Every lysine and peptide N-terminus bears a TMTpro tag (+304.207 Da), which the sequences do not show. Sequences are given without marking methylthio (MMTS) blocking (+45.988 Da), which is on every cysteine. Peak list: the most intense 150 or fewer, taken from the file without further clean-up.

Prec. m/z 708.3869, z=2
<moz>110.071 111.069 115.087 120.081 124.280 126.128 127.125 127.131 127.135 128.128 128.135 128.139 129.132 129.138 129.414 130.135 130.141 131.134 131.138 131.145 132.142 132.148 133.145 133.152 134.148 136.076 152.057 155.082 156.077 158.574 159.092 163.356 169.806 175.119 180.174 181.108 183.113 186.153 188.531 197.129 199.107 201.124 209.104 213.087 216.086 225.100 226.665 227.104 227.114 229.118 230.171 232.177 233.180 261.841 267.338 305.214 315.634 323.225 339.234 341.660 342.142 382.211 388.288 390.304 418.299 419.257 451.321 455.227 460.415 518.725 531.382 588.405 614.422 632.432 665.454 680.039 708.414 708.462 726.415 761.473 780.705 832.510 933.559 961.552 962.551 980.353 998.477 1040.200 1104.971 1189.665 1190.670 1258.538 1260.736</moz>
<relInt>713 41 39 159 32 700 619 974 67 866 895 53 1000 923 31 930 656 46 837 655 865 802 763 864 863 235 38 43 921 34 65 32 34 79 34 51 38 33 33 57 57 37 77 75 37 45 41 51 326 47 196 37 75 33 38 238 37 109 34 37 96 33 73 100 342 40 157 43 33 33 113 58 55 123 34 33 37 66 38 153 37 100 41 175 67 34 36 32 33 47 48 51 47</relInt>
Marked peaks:
110.071 Imm-H
126.128 reporter
127.125 reporter
127.131 reporter
127.135 reporter
128.128 reporter
128.135 reporter
128.139 reporter
129.132 reporter
129.138 reporter
130.135 reporter
130.141 reporter
131.134 reporter
131.138 reporter
131.145 reporter
132.142 reporter
132.148 reporter
133.145 reporter
133.152 reporter
134.148 reporter
156.077 y1
201.124 internal ID-CO
209.104 y2-H2O
227.114 y2
229.118 internal ID
305.214 whole tag
342.142 y3
390.304 a1
418.299 b1
455.227 y4
531.382 b2
614.422 b3-H2O
632.432 b3
761.473 b4
832.510 b5
933.559 a6
961.552 b6
962.551 b6+i
998.477 y9
1189.665 b8
1190.670 b8+i
Candidate: ILTEAEIDAH
Certainty: 99%
Modified residues: only the fixed ones
Theoretical neutral mass: 1414.7628 Da
Precursor error: -2.5 ppm
Bonds covered: 9 of 9
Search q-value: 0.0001
Precursor neutral mass: 1414.759 Da
Cleavage: one end was not made by the enzyme
Order not fixed by the main ion series: none

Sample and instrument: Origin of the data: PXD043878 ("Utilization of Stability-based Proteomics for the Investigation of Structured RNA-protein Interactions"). Species: Homo sapiens. Sample details: strain: LNCaP; material: nuclear lysate. The protein sample was treated with trypsin for digestion. How were the spectra acquired? On Orbitrap Exploris 480, using HCD.